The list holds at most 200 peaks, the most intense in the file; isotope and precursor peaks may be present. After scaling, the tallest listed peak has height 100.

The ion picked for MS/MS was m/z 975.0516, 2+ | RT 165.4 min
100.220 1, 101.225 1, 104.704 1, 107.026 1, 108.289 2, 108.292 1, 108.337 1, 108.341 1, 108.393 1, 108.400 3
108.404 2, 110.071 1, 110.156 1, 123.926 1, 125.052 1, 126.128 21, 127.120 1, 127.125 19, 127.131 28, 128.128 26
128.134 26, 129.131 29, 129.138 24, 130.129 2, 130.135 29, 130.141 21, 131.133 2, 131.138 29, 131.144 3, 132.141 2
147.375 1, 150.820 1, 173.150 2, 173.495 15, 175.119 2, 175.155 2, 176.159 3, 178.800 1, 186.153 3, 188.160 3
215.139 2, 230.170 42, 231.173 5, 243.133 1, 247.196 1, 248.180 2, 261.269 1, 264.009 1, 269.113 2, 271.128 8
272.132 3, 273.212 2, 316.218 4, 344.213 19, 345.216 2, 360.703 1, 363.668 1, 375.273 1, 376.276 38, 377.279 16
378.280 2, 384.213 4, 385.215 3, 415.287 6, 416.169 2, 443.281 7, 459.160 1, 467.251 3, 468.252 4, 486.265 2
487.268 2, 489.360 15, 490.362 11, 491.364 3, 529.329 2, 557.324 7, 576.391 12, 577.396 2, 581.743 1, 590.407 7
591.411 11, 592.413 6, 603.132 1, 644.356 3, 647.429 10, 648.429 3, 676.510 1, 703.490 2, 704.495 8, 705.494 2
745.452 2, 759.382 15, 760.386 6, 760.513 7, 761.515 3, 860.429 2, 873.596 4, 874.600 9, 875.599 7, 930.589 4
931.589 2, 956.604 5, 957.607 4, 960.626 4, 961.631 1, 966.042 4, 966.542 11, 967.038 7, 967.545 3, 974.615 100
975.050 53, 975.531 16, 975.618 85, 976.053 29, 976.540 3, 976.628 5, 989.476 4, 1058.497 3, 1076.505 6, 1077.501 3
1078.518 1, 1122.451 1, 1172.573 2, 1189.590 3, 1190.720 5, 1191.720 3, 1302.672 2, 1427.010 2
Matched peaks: precursor++ (975.05) | intact tag (230.17) | y1 (376.28) | reporter ion (131.14) | reporter ion (129.13) | reporter ion (130.14) | reporter ion (127.13) | reporter ion (128.13) | reporter ion (128.13) | reporter ion (129.14) | reporter ion (130.14) | reporter ion (126.13) | reporter ion (127.13) | b1 (344.21) | y1 isotope (377.28) | y2 (489.36) | b5 (759.38) | y3 (576.39) | precursor-NH3++ (966.54) | y2 isotope (490.36) | y4 (647.43) | b3 (557.32) | y5 (760.51) | precursor-NH3++ isotope (967.04) | b2 (443.28) | b8 (1076.51) | b5 isotope (760.39) | a2 (415.29) | intact tag isotope (231.17) | y9 (1190.72) | b7 (989.48) | y7 (960.63) | y6 (873.60) | precursor-H2O++ (966.04) | a1 (316.22) | y9 isotope (1191.72) | y4 isotope (648.43) | b9 (1189.59) | y5 isotope (761.52) | b8-H2O (1058.50) | reporter ion (131.14) | precursor-NH3++ 2nd isotope (967.55) | b8 isotope (1077.50) | y2 2nd isotope (491.36) | b4 (644.36) | b6 (860.43) | b10 (1302.67) | a3 (529.33) | reporter ion isotope (132.14) | y3 isotope (577.40) | reporter ion (131.13) | b9-NH3 (1172.57) | y1 2nd isotope (378.28) | reporter ion (130.13) | b1 isotope (345.22) | y7 isotope (961.63) | reporter ion (127.12)
Match: [+229.1629]-NVNSDTESILASLK[+229.1629]
Conf.: high
Next best: -
Mods: a TMT 6/10/11-plex tag on the N-terminus and a TMT 6/10/11-plex tag on K14
Chemical formula: C78[13C]8H147N19[15N]2O29
Monoisotopic mass: 1948.0883 Da
Precursor error: +0.2 ppm
Matched intensity: 60%
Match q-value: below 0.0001
Observed mass: 1948.089 Da

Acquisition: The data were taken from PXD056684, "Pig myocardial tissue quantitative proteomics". The sample was prepared from Sus scrofa domesticus. Sample conditions: strain: Large White; material: myocardial tissue. The proteins underwent trypsin digestion. Instrument and fragmentation method: Orbitrap Fusion, HCD.